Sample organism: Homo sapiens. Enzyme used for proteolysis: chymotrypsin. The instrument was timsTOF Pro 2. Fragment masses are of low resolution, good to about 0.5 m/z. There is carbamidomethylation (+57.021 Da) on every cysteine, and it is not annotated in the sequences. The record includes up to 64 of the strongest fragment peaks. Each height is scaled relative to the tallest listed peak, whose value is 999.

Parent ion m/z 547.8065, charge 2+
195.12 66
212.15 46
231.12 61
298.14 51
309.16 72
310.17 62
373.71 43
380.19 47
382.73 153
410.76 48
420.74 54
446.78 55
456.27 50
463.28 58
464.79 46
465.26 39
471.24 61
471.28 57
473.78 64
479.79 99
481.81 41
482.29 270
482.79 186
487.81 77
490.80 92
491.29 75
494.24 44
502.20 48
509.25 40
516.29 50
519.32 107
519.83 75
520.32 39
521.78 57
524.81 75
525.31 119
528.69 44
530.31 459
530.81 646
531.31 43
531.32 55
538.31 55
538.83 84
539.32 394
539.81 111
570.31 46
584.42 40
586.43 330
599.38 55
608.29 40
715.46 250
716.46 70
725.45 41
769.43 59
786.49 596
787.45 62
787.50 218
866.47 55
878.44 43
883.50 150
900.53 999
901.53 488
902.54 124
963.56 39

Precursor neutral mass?
1093.598 Da, which is the difference m/z − 1.00728 multiplied by 2.

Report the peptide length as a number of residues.
10 residues.

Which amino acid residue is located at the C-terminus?
Residue: leucine or isoleucine (L/I).

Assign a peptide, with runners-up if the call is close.
GHNAEVRKAL
Confidence: 99%

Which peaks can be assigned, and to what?
b2 195.12, b3 309.16, b4 380.19, b7^2 382.73, b9^2 482.29, b5-18 491.29, b5 509.25, y9^2 519.32, p-18^2 538.83, y5 586.43, b6 608.29, y6 715.46, y6 M+1 716.46, y7-17 769.43, y7 786.49, y7 M+1 787.45, y8-17 883.50, y8 900.53, y8 M+1 901.53, b9 963.56

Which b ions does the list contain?
b2, b3, b4, b5, b6, b7 and b9.

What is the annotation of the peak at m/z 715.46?
At m/z 715.46 the ion is y6, which denotes the last 6 residues (EVRKAL), charge 1+.

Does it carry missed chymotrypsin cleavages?
None were missed.

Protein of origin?
Heterogeneous nuclear ribonucleoproteins A2/B1 (HNRNPA2B1, P22626), residues 179 to 188.